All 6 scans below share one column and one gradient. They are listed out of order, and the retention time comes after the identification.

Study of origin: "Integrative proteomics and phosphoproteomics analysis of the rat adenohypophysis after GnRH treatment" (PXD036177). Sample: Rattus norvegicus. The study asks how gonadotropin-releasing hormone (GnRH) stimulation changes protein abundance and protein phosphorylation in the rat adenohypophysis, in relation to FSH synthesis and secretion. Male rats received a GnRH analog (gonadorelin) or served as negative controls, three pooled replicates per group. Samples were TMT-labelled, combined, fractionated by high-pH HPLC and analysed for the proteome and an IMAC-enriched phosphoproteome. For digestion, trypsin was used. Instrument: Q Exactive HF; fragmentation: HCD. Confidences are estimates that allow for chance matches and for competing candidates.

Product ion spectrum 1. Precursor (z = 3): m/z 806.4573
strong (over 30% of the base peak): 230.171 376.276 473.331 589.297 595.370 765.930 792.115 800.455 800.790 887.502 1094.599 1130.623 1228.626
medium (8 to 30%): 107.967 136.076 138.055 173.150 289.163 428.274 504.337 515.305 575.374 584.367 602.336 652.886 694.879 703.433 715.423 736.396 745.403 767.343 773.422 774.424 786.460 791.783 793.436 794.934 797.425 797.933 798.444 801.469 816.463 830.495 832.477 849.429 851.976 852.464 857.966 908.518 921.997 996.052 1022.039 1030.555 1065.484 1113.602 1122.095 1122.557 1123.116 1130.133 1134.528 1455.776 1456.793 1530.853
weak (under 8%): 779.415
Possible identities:
#1 (+229.16)-PTSSLATPEDK(+229.16)EQAQK(+229.16) 99%
Marked peaks: 595.370 = y6++, 230.171 = whole tag, 800.790 = precursor-NH3+++, 765.930 = y9++, 887.502 = b7, 376.276 = y1, 800.455 = precursor-H2O+++, 1228.626 = b10, 786.460 = b6, 652.886 = y7++, 851.976 = y11++, 857.966 = b12++, 715.423 = b5, 575.374 = y3, 921.997 = b13++, 908.518 = y12++, 832.477 = y5, 428.274 = b2, 703.433 = y4, 1530.853 = y9, 602.336 = b4, 1113.602 = b9, 816.463 = y10++, 504.337 = y2, 515.305 = b3
RT (min): 26.6

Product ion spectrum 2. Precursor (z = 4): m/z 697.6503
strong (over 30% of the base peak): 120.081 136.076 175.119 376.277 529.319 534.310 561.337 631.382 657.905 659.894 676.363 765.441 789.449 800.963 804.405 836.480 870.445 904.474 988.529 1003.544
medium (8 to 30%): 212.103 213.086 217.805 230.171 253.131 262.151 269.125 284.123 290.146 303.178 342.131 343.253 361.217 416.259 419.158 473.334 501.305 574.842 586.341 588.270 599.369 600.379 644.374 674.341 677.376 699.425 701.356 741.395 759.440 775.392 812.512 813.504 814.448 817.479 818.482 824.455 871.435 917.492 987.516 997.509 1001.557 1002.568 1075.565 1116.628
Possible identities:
#1 (+229.16)-K(+229.16)TPESFLGPNAALVDLDSLVSR 99%
Marked peaks: 120.081 = F immonium, 904.474 = y8, 659.894 = b8++, 836.480 = b12++, 765.441 = b10++, 1003.544 = y9, 800.963 = b11++, 631.382 = b7++, 676.363 = y6, 175.119 = y1, 561.337 = y5, 789.449 = y7, 1116.628 = y10, 230.171 = whole tag, 212.103 = internal PN, 574.842 = b6++, 269.125 = internal GPN, 501.305 = b5++, 262.151 = y2, 361.217 = y3
RT (min): 51.7

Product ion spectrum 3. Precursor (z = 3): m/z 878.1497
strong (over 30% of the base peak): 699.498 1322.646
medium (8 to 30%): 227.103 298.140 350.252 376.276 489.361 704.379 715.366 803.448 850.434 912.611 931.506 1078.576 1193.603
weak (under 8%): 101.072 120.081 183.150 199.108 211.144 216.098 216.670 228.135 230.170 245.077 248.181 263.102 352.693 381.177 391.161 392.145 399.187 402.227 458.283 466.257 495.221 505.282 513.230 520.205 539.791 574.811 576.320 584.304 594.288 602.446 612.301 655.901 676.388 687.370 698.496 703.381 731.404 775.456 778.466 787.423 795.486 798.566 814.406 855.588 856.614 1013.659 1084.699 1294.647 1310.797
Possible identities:
#1 (+229.16)-SSTAQVQFDEPEATGGVPILK(+229.16) 99%
Marked peaks: 699.498 = y4, 1322.646 = b10, 803.448 = b6, 704.379 = b5, 931.506 = b7, 489.361 = y2, 376.276 = y1, 298.140 = internal PEA, 227.103 = internal EP, 912.611 = y7, 1193.603 = b9, 350.252 = y4++, 1078.576 = b8, 230.170 = whole tag, 855.588 = y6, 183.150 = internal PI-CO, 576.320 = b4, 1013.659 = y8, 399.187 = internal PEAT, 513.230 = internal PEATGG, 120.081 = F immonium, 1310.797 = y11, 211.144 = internal PI, 602.446 = y3, 199.108 = internal EP-CO, 228.135 = internal QV, 391.161 = internal QFD, 392.145 = internal FDE, 798.566 = y5, 1294.647 = a10, 1084.699 = y9, 505.282 = b3, 655.901 = y11++, 245.077 = internal DE, 101.072 = Q immonium, 263.102 = internal FD, 216.098 = internal TGG, 775.456 = a6, 676.388 = a5, 520.205 = internal QFDE
RT (min): 46.6

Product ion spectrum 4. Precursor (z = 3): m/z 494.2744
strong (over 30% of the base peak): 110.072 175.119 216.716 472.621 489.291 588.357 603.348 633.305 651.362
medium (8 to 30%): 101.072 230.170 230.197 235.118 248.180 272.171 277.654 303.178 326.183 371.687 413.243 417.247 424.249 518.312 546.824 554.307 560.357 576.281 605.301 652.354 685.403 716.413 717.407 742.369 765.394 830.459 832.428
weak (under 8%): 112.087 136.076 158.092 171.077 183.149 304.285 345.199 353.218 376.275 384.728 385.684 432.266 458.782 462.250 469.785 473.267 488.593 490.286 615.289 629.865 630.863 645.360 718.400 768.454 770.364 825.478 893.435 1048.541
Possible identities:
#1 (+229.16)-TTGVQNPHIER 99%
Marked peaks: 110.072 = H immonium, 489.291 = b3, 175.119 = y1, 588.357 = b4, 651.362 = y5, 417.247 = y3, 101.072 = Q immonium, 230.170 = whole tag, 830.459 = b6, 326.183 = y5++, 716.413 = b5, 554.307 = y4, 277.654 = y4++, 765.394 = y6, 158.092 = y1-NH3, 488.593 = precursor-NH3+++, 462.250 = internal NPHI, 112.087 = R-NH3 immonium, 432.266 = b2
RT (min): 14.7

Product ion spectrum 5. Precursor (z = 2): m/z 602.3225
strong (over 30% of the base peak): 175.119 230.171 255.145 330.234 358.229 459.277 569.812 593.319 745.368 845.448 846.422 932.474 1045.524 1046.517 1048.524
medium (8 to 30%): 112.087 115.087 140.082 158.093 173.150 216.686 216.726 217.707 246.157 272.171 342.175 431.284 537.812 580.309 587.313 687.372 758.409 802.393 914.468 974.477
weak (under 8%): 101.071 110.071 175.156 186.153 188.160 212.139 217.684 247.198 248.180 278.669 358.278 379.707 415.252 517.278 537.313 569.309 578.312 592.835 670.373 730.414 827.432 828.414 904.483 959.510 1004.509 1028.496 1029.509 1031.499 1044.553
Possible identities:
#1 (+229.16)-QTPMASSPR 99%
Marked peaks: 358.229 = b1, 230.171 = whole tag, 255.145 = y2-NH3, 745.368 = y7, 846.422 = y8, 845.448 = b6, 459.277 = b2, 175.119 = y1, 330.234 = a1, 593.319 = precursor-H2O++, 932.474 = b7, 272.171 = y2, 758.409 = b5, 687.372 = b4, 158.093 = y1-NH3, 431.284 = a2, 914.468 = b7-H2O, 112.087 = R-NH3 immonium, 342.175 = y3-NH3, 827.432 = b6-H2O, 904.483 = a7, 517.278 = y5, 828.414 = b6-NH3, 101.071 = Q immonium, 730.414 = a5
RT (min): 13.9

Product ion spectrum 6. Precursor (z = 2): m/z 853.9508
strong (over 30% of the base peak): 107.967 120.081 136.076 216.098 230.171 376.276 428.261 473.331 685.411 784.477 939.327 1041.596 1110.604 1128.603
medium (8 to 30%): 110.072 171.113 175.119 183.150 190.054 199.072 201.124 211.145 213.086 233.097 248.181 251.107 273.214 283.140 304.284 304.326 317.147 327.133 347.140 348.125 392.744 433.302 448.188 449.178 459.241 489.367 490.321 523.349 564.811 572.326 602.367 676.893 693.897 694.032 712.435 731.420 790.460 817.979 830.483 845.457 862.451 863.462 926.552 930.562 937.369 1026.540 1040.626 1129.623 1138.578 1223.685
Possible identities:
#1 (+229.16)-NDLLVAADSITNTM 99%
Marked peaks: 230.171 = whole tag, 784.477 = b5, 685.411 = b4, 1128.603 = b9, 1110.604 = b9-H2O, 459.241 = b2, 572.326 = b3, 251.107 = y2, 347.140 = y3-H2O, 926.552 = b7, 448.188 = y4-H2O, 317.147 = internal TNT, 1223.685 = b10-H2O, 233.097 = y2-H2O, 348.125 = y3-NH3
RT (min): 51.3